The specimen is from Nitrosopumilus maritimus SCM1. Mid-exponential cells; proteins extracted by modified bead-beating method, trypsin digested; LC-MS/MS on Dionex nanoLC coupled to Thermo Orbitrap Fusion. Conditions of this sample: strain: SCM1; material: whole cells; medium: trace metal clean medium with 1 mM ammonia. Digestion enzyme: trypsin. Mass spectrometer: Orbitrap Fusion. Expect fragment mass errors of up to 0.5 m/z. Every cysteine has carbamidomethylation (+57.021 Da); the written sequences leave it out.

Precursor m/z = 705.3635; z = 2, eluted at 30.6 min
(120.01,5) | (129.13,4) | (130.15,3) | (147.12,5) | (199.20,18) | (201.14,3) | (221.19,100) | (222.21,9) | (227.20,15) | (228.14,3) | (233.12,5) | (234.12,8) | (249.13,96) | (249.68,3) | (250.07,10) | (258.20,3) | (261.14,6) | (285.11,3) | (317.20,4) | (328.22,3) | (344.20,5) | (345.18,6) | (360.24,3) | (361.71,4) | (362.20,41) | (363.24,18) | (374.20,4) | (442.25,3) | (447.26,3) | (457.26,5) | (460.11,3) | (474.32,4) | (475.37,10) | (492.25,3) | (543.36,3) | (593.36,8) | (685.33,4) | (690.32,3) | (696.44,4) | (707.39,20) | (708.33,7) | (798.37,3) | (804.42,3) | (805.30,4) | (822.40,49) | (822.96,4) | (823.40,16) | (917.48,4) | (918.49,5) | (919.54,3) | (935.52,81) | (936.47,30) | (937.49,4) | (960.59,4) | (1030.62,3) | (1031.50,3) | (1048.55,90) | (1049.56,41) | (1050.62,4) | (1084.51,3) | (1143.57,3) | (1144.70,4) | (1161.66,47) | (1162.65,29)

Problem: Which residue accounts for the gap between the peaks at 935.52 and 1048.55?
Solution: Observed 113.03, residue mass 113.08, matched to leucine or isoleucine (L/I).

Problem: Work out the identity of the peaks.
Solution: y1 +K at 147.12, y2 +S at 234.12, y3 +E at 363.24, y4 +E at 492.25, y5 +T at 593.36, y6 +N at 707.39, y7 +D at 822.40, y8 +L at 935.52, y9 +L at 1048.55, y10 +I at 1161.66, b2 +TF at 249.13, b3 +I at 362.20, b4 +L at 475.37, y1-H2O at 129.13, y4-H2O at 474.32, y6-NH3 at 690.32, y7-H2O at 804.42, y7-NH3 at 805.30, y8-H2O at 917.48, y10-H2O at 1143.57, y10-NH3 at 1144.70, b3-H2O at 344.20, b4-H2O at 457.26, a2 at 221.19, a4 at 447.26, precursor-H2O^2 at 696.44, y6 isotope at 708.33, y8 isotope at 936.47, y9 isotope at 1049.56, y10 isotope at 1162.65

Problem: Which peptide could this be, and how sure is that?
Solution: TFILLDNTEESK
How sure: 0.99

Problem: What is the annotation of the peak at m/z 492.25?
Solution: m/z 492.25 corresponds to y4, i.e. the last 4 residues (EESK), charge 1+.

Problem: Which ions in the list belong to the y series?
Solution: y1, y2, y3, y4, y5, y6, y7, y8, y9 and y10.

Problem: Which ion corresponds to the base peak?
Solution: For m/z 221.19, the assignment is a2: the first 2 residues (TF), charge 1+, minus CO.

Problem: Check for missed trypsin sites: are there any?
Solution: No site was missed.